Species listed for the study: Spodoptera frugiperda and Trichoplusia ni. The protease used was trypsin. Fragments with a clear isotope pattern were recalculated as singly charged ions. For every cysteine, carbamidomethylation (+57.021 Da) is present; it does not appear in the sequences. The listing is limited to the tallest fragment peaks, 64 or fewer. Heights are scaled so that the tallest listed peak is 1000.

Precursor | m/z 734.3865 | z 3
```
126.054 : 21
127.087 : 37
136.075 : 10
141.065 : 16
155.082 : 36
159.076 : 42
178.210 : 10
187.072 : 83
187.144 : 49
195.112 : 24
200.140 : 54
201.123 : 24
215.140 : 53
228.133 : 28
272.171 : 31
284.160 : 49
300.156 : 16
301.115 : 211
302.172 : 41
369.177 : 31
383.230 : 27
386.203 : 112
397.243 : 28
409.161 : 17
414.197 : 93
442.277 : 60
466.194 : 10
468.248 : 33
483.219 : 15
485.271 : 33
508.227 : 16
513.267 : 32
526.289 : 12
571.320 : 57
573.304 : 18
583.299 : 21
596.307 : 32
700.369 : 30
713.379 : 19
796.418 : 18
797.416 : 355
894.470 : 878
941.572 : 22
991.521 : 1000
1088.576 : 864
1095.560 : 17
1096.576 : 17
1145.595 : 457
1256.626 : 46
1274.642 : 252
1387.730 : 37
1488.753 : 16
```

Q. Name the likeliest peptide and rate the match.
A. GENIVSLTIEGPPPPEEGLPR
P(correct): 0.99

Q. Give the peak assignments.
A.
272.171: y2 +PR
442.277: y4 +GL
571.320: y5 +E
700.369: y6 +E
797.416: y7 +P
894.470: y8 +P
991.521: y9 +P
1088.576: y10 +P
1145.595: y11 +G
573.304: y11^2
1274.642: y12 +E
1387.730: y13 +I
187.072: b2 +GE
301.115: b3 +N
414.197: b4 +I
513.267: b5 +V
713.379: b7 +SL
1256.626: y12-H2O
796.418: b8-H2O
1095.560: b11-H2O
159.076: a2
386.203: a4
485.271: a5
127.087: internal-GP-CO
155.082: internal-GP
187.144: internal-LT-CO
195.112: internal-PP
200.140: internal-NI-CO
201.123: internal-SL
215.140: internal-LT
228.133: internal-NI
284.160: internal-SLT-H2O
300.156: internal-IEG
302.172: internal-SLT